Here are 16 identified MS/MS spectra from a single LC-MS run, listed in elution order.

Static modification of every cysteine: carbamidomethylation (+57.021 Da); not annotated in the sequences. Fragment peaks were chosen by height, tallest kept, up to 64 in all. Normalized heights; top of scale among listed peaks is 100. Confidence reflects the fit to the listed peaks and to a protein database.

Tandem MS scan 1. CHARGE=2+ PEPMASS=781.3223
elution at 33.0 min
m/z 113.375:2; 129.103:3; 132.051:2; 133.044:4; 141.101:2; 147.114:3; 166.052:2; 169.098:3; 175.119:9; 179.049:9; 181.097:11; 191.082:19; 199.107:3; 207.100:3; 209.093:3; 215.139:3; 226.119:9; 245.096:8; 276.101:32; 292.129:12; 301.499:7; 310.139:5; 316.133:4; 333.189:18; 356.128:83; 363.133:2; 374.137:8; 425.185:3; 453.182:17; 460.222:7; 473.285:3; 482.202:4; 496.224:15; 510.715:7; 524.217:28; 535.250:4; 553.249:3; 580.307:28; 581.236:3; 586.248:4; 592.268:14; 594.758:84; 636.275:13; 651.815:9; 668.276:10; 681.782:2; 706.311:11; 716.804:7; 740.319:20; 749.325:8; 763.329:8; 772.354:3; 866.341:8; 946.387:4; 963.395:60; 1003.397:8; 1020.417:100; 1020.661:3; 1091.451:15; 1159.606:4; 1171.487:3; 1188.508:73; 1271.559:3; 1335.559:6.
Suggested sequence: EPM[+15.9949]PAGPCNGSDSAR - 0.99
Modifications: oxidation on M3; Explained intensity: 74%; Taxon: Gallus gallus
Fragment matches: 1020.417 (y10), 594.758 (y12++), 356.128 (b3-H2O), 1188.508 (y12), 963.395 (y9), 524.217 (b5-H2O), 333.189 (y3), 453.182 (b4-H2O), 1091.451 (y11), 592.268 (y6), 636.275 (y13-CH4SO++), 706.311 (y7), 668.276 (y13++), 175.119 (y1), 226.119 (int(PAG)), 374.137 (b3), 1003.397 (y10-NH3), 245.096 (int(PM[+15.9949])), 866.341 (y8), 749.325 (precursor-CH4SO++), 716.804 (y14++), 510.715 (y10++), 1335.559 (y13), 310.139 (b3-CH4SO), 482.202 (y9++), 535.250 (y5), 316.133 (int(M[+15.9949]PA)), 133.044 (immonium C(cam)), 586.248 (y12-NH3++), 199.107 (a2), 581.236 (b6-H2O), 209.093 (b2-H2O), 169.098 (int(PA)), 1171.487 (y12-NH3), 141.101 (int(PA-CO))

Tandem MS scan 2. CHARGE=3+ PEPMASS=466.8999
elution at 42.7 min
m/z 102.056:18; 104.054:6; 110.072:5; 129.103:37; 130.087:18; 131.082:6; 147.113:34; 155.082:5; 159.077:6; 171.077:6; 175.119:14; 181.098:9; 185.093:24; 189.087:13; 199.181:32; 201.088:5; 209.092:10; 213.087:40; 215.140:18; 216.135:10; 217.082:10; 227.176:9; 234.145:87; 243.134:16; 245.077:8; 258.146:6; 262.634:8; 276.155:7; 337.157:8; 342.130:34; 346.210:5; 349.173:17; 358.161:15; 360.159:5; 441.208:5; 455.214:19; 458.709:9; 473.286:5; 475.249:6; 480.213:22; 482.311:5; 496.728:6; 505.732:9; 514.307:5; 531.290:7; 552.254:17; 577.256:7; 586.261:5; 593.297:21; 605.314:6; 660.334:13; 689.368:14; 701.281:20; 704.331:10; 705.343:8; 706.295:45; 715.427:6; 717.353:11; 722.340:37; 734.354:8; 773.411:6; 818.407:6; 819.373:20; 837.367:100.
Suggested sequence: EREHLESELEK - 0.90
Modifications: none; Explained intensity: 17%; Taxon: Gallus gallus
Fragment matches: 129.103 (y1-H2O), 147.113 (y1), 102.056 (a1), 130.087 (y1-NH3), 552.254 (b4), 505.732 (b8++), 734.354 (y6), 276.155 (y2), 258.146 (y2-H2O), 496.728 (b8-H2O++), 605.314 (y5), 441.208 (b7++), 110.072 (immonium H)

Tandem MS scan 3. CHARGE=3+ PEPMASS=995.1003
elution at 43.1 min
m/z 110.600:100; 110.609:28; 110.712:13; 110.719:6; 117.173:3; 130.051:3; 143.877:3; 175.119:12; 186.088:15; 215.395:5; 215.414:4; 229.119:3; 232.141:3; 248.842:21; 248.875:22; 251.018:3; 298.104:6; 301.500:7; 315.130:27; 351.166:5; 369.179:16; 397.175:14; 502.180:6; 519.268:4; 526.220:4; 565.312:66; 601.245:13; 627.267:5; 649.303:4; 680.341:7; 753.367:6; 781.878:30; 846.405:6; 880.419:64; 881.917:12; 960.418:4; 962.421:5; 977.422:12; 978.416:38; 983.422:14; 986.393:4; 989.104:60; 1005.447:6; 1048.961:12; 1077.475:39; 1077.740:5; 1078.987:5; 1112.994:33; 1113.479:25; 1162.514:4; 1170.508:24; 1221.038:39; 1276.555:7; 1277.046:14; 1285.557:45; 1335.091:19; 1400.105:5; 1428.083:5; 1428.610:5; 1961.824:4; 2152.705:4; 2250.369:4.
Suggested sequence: QGEVETDAGSSCAEGPGGQEQESARPHGR - 0.99
Modifications: only the fixed ones; Explained intensity: 45%; Taxon: Gallus gallus
Fragment matches: 989.104 (precursor-H2O+++), 1285.557 (y25++), 1221.038 (y24++), 1077.475 (y21++), 1112.994 (y22++), 781.878 (y15++), 315.130 (b3), 1170.508 (y23++), 1335.091 (y26++), 186.088 (b2), 1277.046 (y25-NH3++), 397.175 (b4-NH3), 881.917 (y17++), 1048.961 (y20++), 175.119 (y1), 1276.555 (y25-H2O++), 753.367 (y14++), 1005.447 (y19++), 846.405 (y16++), 298.104 (b3-NH3), 627.267 (b6-NH3), 526.220 (b5-NH3), 519.268 (y9++), 229.119 (int(EV)), 232.141 (y2)

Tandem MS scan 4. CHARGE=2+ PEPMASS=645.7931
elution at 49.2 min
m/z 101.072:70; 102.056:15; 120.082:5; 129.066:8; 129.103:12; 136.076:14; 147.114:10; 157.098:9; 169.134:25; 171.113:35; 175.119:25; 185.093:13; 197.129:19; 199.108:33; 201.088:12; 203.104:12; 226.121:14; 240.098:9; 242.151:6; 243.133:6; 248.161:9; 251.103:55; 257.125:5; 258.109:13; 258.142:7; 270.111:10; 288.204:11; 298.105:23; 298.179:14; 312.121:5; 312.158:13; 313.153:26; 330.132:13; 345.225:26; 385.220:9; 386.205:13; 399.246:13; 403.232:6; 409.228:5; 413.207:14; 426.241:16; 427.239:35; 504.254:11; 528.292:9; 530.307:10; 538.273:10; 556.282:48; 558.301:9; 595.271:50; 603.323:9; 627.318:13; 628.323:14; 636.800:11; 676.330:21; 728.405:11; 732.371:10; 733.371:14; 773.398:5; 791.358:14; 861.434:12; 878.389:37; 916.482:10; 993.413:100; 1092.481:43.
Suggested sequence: TPVDSDSEDGLR - 0.99
Modifications: none; Explained intensity: 40%; Taxon: Gallus gallus
Fragment matches: 993.413 (y9), 595.271 (y11++), 1092.481 (y10), 878.389 (y8), 171.113 (a2), 199.108 (b2), 345.225 (y3), 175.119 (y1), 676.330 (y6), 102.056 (immonium E), 298.179 (b3), 413.207 (b4), 791.358 (y7), 312.158 (int(PVD)), 636.800 (precursor-H2O++), 288.204 (y2)

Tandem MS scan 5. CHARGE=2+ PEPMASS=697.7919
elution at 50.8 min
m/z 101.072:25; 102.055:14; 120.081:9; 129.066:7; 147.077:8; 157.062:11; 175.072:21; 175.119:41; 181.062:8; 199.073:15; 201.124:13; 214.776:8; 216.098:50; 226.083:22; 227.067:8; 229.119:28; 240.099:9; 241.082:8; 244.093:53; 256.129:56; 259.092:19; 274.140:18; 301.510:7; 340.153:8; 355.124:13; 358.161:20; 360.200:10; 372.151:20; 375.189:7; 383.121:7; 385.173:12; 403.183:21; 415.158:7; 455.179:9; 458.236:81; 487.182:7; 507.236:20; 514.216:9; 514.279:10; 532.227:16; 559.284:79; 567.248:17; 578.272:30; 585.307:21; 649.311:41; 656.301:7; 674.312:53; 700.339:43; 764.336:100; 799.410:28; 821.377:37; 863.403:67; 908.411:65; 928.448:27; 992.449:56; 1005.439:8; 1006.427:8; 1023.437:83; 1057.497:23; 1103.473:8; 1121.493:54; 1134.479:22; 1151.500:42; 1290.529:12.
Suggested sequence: NEQDSFDTPADR - 0.99
Modifications: none; Explained intensity: 46%; Taxon: Gallus gallus
Fragment matches: 1023.437 (y9), 458.236 (y4), 559.284 (y5), 908.411 (y8), 674.312 (y6), 244.093 (b2), 216.098 (a2), 1151.500 (y10), 175.119 (y1), 821.377 (y7), 101.072 (immonium Q), 226.083 (b2-H2O), 1134.479 (y10-NH3), 372.151 (b3), 567.248 (y10-H2O++), 102.055 (immonium E), 355.124 (b3-NH3), 385.173 (int(DTPA)), 120.081 (immonium F), 227.067 (b2-NH3), 487.182 (b4), 656.301 (y6-H2O)

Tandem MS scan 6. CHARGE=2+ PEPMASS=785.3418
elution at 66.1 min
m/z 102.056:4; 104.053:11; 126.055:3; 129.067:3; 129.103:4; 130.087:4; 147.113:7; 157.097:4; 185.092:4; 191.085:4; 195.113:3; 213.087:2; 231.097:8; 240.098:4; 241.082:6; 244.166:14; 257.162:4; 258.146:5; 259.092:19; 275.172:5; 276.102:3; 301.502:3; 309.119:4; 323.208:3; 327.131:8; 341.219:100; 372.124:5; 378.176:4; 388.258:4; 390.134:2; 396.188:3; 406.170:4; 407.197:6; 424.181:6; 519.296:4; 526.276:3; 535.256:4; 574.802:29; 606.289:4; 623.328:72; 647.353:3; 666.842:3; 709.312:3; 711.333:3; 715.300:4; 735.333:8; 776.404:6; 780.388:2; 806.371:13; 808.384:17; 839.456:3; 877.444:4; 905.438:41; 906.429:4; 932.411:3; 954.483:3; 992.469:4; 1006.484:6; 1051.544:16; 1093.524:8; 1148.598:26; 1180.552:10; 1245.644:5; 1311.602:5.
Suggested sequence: EEMSSTEEQMIQK - 0.99
Modifications: none; Explained intensity: 29%; Taxon: Gallus gallus
Fragment matches: 905.438 (y7), 259.092 (b2), 104.053 (immonium M), 1180.552 (y10), 1093.524 (y9), 231.097 (a2), 147.113 (y1), 776.404 (y6), 241.082 (b2-H2O), 1006.484 (y8), 258.146 (y2-NH3), 372.124 (b3-H2O), 275.172 (y2), 1311.602 (y11), 129.103 (y1-H2O), 519.296 (y4), 388.258 (y3), 130.087 (y1-NH3), 257.162 (y2-H2O), 102.056 (a1), 647.353 (y5), 390.134 (b3)

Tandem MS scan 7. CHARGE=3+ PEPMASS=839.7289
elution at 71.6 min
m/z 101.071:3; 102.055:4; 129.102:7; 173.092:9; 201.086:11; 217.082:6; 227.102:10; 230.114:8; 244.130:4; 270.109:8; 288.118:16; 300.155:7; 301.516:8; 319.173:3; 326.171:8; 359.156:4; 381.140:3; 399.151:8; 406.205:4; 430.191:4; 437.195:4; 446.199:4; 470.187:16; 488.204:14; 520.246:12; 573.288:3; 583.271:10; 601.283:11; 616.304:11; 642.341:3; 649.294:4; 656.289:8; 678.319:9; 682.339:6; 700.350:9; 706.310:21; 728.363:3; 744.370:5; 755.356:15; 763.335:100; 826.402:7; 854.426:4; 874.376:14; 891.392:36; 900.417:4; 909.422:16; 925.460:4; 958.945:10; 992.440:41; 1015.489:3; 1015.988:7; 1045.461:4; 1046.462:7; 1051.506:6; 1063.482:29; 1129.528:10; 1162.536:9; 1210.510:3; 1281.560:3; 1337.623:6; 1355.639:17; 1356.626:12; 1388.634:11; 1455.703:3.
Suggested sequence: EASEALVADKDPEVATQGGENSSGR - 0.99
Modifications: none; Explained intensity: 84%; Taxon: Gallus gallus
Fragment matches: 763.335 (y8), 992.440 (y10), 891.392 (y9), 1063.482 (y11), 706.310 (y7), 1355.639 (b13), 470.187 (b5-H2O), 288.118 (b3), 909.422 (y18++), 874.376 (y9-NH3), 488.204 (b5), 520.246 (y5), 1388.634 (y14), 201.086 (b2), 601.283 (b6), 583.271 (b6-H2O), 1129.528 (b11), 227.102 (int(PE)), 958.945 (y19++), 678.319 (b13++), 1162.536 (y12), 700.350 (b7), 173.092 (a2), 399.151 (b4-H2O), 326.171 (int(PEV)), 230.114 (int(TQ)), 270.109 (b3-H2O), 300.155 (int(EVA)), 1015.988 (y20++ iso1), 1046.462 (y11-NH3), 1337.623 (b13-H2O), 217.082 (int(SE)), 682.339 (b7-H2O), 406.205 (y4), 900.417 (y18-H2O++), 649.294 (y6), 102.055 (a1), 446.199 (y9++), 1045.461 (y11-H2O), 244.130 (int(DK)), 359.156 (int(DKD)), 437.195 (y9-H2O++), 430.191 (int(ADKD)), 101.071 (immonium Q), 1015.489 (y20++), 319.173 (y3), 573.288 (a6)

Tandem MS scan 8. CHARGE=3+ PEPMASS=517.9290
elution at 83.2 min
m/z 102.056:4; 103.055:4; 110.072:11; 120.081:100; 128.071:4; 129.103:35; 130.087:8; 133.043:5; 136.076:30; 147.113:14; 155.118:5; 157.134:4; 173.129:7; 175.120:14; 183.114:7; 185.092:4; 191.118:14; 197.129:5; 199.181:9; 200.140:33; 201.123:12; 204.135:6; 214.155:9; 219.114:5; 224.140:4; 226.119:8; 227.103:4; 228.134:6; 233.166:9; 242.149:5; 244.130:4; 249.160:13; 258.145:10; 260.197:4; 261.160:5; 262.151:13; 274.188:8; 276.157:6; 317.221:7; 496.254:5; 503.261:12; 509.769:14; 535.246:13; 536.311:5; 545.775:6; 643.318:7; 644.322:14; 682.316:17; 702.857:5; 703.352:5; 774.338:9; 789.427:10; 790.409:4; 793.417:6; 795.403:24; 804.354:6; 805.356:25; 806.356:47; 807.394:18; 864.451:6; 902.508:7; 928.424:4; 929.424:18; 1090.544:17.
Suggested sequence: FADKPEAGAEFIEK - 0.99
Modifications: none; Explained intensity: 32%; Taxon: Gallus gallus
Fragment matches: 120.081 (immonium F), 129.103 (y1-H2O), 1090.544 (y10), 191.118 (a2), 147.113 (y1), 258.145 (y2-H2O), 130.087 (y1-NH3), 545.775 (y10++), 864.451 (y8), 793.417 (y7), 276.157 (y2), 536.311 (y4), 702.857 (y13++), 219.114 (b2), 102.056 (immonium E)

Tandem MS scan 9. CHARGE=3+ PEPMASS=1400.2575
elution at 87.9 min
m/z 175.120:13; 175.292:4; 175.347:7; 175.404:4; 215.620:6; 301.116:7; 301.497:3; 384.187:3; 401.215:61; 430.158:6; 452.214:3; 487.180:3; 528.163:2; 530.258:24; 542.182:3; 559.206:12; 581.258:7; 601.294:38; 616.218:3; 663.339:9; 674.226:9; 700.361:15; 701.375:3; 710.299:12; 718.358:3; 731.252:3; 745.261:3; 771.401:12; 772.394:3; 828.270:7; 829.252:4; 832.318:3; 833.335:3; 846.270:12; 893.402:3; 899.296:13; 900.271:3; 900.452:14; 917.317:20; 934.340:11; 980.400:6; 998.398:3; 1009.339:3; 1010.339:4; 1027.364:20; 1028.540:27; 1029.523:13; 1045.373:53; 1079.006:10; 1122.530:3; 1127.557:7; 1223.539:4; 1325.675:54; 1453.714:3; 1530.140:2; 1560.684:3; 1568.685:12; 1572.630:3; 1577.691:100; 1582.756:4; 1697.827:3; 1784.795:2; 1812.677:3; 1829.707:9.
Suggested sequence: DGQEEDGDAQPPQEEEGGSSPTSSSDEQPTVQEAVAEPER - 0.99
Modifications: none; Explained intensity: 80%; Taxon: Gallus gallus
Fragment matches: 1577.691 (y30++), 401.215 (y3), 1325.675 (y12), 1045.373 (b10), 601.294 (y5), 530.258 (y4), 917.317 (b9), 1027.364 (b10-H2O), 700.361 (y6), 900.452 (y8), 899.296 (b9-H2O), 175.120 (y1), 846.270 (b8), 771.401 (y7), 1568.685 (y30-H2O++), 559.206 (b5), 710.299 (int(PPQEEE)), 1079.006 (y20++), 674.226 (b6), 663.339 (y12++), 1127.557 (y10), 301.116 (b3), 828.270 (b8-H2O), 581.258 (int(PPQEE)), 430.158 (b4), 829.252 (b8-NH3), 1582.756 (y14), 1453.714 (y13), 718.358 (y13-H2O++), 900.271 (b9-NH3), 452.214 (int(PPQE)), 731.252 (b7), 1122.530 (y21++), 542.182 (b5-NH3), 384.187 (y3-NH3), 1697.827 (y15)

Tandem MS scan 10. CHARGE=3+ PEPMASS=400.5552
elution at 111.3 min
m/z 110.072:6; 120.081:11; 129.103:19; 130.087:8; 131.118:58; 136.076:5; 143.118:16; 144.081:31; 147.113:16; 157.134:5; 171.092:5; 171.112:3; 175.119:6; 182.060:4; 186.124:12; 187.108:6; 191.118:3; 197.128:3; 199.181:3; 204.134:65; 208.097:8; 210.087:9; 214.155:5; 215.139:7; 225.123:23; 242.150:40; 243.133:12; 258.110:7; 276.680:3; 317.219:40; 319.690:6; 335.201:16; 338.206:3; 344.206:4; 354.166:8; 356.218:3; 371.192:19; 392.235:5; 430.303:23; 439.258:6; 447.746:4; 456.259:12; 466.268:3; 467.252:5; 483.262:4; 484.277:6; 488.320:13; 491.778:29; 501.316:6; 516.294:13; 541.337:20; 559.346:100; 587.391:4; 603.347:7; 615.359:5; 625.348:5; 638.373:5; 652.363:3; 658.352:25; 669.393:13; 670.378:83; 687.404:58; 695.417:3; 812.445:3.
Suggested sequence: GIYDIHVNLR - 0.90
Modifications: none; Explained intensity: 5%; Taxon: Gallus gallus
Fragment matches: 143.118 (a2), 110.072 (immonium H), 319.690 (y5++), 175.119 (y1), 501.316 (y4), 136.076 (immonium Y), 638.373 (y5), 171.112 (b2)

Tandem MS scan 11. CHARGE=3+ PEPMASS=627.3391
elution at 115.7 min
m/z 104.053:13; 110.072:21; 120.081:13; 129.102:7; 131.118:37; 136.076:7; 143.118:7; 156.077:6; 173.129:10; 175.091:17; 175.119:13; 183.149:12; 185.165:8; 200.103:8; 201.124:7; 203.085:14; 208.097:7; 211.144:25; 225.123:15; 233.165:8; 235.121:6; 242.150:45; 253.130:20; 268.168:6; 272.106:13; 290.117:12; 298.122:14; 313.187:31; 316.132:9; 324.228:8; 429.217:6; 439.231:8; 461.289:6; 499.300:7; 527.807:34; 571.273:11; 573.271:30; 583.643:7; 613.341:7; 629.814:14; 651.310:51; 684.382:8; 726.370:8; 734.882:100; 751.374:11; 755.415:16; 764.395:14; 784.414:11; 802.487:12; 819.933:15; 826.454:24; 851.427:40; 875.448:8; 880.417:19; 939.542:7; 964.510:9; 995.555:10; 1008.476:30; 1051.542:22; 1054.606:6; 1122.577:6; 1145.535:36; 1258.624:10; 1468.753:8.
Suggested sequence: LQAVPLIHQEGNELYR - 0.99
Modifications: none; Explained intensity: 48%; Taxon: Gallus gallus
Fragment matches: 734.882 (y12++), 242.150 (b2), 1145.535 (y9), 313.187 (b3), 1008.476 (y8), 573.271 (y9++), 211.144 (int(PL)), 110.072 (immonium H), 880.417 (y7), 225.123 (b2-NH3), 819.933 (y14++), 629.814 (y10++), 175.119 (y1), 183.149 (int(PL-CO)), 784.414 (y13++), 751.374 (y6), 1258.624 (y10), 324.228 (int(PLI)), 875.448 (y15-NH3++), 200.103 (int(QA)), 1468.753 (y12), 726.370 (y12-NH3++), 136.076 (immonium Y), 461.289 (int(PLIH)), 268.168 (int(AVP))
Likely interfering peptide: MASLSLPDYTR [z=2] - 203.085 (b2), 290.117 (b3), 439.231 (y3), 651.310 (y5), 764.395 (y6), 851.427 (y7), 964.510 (y8), 1051.542 (y9), 1122.577 (y10)

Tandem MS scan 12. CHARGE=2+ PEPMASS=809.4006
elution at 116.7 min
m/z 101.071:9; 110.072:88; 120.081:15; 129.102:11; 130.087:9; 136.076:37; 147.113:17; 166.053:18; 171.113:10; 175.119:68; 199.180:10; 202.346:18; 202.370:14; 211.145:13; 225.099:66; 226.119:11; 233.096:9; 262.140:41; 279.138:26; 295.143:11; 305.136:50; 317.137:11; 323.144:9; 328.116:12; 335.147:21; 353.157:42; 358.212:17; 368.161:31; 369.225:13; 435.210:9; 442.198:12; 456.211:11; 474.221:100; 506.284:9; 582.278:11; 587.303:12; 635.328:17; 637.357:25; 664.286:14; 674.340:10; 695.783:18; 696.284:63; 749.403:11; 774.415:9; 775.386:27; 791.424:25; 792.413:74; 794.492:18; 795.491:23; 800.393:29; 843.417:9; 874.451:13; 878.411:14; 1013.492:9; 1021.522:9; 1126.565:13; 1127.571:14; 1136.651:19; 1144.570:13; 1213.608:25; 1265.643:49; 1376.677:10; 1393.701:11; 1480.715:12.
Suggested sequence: HSQPFFVTSLPDDK - 0.99
Modifications: none; Explained intensity: 48%; Taxon: Gallus gallus
Fragment matches: 474.221 (y4), 110.072 (immonium H), 225.099 (b2), 1265.643 (y11), 353.157 (b3), 262.140 (y2), 800.393 (precursor-H2O++), 775.386 (y7), 335.147 (b3-H2O), 147.113 (y1), 120.081 (immonium F), 1127.571 (b10-H2O iso1), 1126.565 (b10-H2O), 1144.570 (b10), 211.145 (int(LP)), 874.451 (y8), 587.303 (y5), 328.116 (int(PDD)), 456.211 (y4-H2O), 226.119 (int(QP)), 129.102 (y1-H2O), 295.143 (int(FF)), 1393.701 (y12), 674.340 (y6), 1376.677 (y12-NH3), 843.417 (b7), 1013.492 (b9-H2O), 101.071 (immonium Q), 1021.522 (y9), 130.087 (y1-NH3)

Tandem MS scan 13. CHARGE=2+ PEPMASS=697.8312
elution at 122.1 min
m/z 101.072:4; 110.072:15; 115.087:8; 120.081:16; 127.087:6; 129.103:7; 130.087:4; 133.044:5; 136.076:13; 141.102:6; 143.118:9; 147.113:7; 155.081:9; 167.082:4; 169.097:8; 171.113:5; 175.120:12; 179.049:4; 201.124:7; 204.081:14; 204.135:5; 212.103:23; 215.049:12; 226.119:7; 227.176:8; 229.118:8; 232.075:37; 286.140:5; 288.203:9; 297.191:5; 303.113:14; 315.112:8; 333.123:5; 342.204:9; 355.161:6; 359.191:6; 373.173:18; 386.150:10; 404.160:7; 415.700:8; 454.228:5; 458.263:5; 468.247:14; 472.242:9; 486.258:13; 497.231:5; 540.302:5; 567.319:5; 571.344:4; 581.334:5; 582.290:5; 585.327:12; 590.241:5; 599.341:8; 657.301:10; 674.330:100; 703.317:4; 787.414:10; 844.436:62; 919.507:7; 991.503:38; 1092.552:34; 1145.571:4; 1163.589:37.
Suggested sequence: ACATFGIPCELR - 0.99
Modifications: only the fixed ones; Explained intensity: 58%
Fragment matches: 674.330 (y5), 844.436 (y7), 991.503 (y8), 232.075 (b2), 1163.589 (y10), 1092.552 (y9), 120.081 (immonium F), 303.113 (b3), 204.081 (a2), 175.120 (y1), 657.301 (y5-NH3), 787.414 (y6), 386.150 (b4-H2O), 288.203 (y2), 143.118 (int(GI-CO)), 315.112 (int(CAT-H2O)), 404.160 (b4), 333.123 (int(CAT)), 171.113 (int(GI)), 133.044 (immonium C(cam)), 590.241 (b6-H2O), 1145.571 (y10-H2O), 703.317 (b7-H2O)

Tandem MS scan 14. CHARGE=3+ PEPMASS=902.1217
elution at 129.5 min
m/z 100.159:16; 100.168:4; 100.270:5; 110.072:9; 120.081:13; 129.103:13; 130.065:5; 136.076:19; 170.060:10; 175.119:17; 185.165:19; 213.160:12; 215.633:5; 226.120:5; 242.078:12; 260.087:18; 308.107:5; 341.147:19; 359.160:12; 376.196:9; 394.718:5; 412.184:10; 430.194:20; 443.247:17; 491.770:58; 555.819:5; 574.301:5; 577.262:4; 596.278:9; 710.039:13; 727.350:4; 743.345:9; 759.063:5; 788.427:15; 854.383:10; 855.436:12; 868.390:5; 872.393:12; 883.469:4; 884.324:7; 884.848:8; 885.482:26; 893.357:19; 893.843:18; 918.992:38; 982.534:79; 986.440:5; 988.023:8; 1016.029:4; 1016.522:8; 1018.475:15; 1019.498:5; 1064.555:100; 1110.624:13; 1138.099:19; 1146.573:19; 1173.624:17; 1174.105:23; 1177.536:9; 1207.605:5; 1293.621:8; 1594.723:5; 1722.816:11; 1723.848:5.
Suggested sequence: DGSVAFPGHPGLCLADKPPPAITSGSR - 0.90
Modifications: only the fixed ones; Explained intensity: 61%; Taxon: Gallus gallus
Fragment matches: 1064.555 (y21++), 982.534 (y10), 491.770 (y10++), 918.992 (y18++), 885.482 (y9), 430.194 (b5), 341.147 (b4-H2O), 1138.099 (y22++), 260.087 (b3), 443.247 (y9++), 1173.624 (y23++), 175.119 (y1), 788.427 (y8), 1110.624 (y11), 120.081 (immonium F), 359.160 (b4), 242.078 (b3-H2O), 1722.816 (b17), 412.184 (b5-H2O), 110.072 (immonium H), 1016.522 (y20++ iso1), 1594.723 (b16), 868.390 (b9), 555.819 (y11++), 394.718 (y8++), 577.262 (b6), 1016.029 (y20++)

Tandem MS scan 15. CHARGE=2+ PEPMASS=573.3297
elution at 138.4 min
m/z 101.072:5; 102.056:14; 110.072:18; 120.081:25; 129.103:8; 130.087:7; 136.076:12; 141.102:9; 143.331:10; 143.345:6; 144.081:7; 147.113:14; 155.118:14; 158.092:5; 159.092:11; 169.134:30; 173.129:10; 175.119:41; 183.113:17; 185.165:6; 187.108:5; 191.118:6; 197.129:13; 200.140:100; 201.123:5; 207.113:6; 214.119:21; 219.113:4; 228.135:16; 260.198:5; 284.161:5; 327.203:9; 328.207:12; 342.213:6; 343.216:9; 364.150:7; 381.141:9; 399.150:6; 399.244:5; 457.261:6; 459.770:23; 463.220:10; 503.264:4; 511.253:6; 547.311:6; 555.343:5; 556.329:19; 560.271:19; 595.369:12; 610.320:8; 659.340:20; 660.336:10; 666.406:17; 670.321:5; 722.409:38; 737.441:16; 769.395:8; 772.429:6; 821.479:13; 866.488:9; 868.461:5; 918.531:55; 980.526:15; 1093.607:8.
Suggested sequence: NIPVSFEVIK - 0.99
Modifications: none; Explained intensity: 46%
Fragment matches: 200.140 (a2), 918.531 (y8), 722.409 (y6), 120.081 (immonium F), 459.770 (y8++), 659.340 (int(PVSFEV)), 560.271 (int(PVSFE)), 228.135 (b2), 147.113 (y1), 102.056 (immonium E), 821.479 (y7), 463.220 (int(VSFE)), 769.395 (b7-H2O), 129.103 (y1-H2O), 130.087 (y1-NH3), 364.150 (int(SFE)), 284.161 (int(PVS)), 868.461 (b8-H2O), 260.198 (y2)
Likely interfering peptide: QGTELVLNEAAGHLLR [z=3] - 175.119 (y1), 595.369 (y5), 666.406 (y6), 737.441 (y7), 866.488 (y8), 980.526 (y9), 1093.607 (y10)

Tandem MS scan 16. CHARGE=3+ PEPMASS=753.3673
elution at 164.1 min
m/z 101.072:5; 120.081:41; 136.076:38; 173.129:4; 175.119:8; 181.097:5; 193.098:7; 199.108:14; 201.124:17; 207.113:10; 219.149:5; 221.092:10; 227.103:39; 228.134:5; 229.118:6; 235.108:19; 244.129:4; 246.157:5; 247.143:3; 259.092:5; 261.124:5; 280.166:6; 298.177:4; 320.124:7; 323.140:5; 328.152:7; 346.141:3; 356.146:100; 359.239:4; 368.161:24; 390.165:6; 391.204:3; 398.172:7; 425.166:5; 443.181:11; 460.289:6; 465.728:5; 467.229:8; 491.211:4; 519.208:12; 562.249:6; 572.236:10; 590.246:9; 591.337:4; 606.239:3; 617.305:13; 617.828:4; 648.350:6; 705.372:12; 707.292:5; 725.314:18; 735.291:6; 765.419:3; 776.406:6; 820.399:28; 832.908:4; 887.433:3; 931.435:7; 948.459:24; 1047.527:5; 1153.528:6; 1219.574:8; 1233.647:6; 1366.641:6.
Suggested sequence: GYFVQPTVFGDVQDNMTIAR - 0.99
Modifications: none; Explained intensity: 40%; Taxon: Gallus gallus
Fragment matches: 120.081 (immonium F), 136.076 (immonium Y), 820.399 (y7), 948.459 (y8), 368.161 (b3), 705.372 (y6), 221.092 (b2), 1219.574 (y11), 175.119 (y1), 467.229 (b4), 320.124 (int(FGD)), 193.098 (a2), 931.435 (y8-NH3), 280.166 (int(PTV-H2O)), 460.289 (y4), 1366.641 (y12), 465.728 (y8-H2O++), 246.157 (y2), 1047.527 (y9), 101.072 (immonium Q), 298.177 (int(PTV)), 359.239 (y3), 887.433 (y16-H2O++)

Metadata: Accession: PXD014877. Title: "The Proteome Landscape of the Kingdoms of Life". The sample: organism: Gallus gallus; fraction: high-pH fraction 7. Digestion: trypsin. Instrument: Q Exactive (fragmentation by HCD).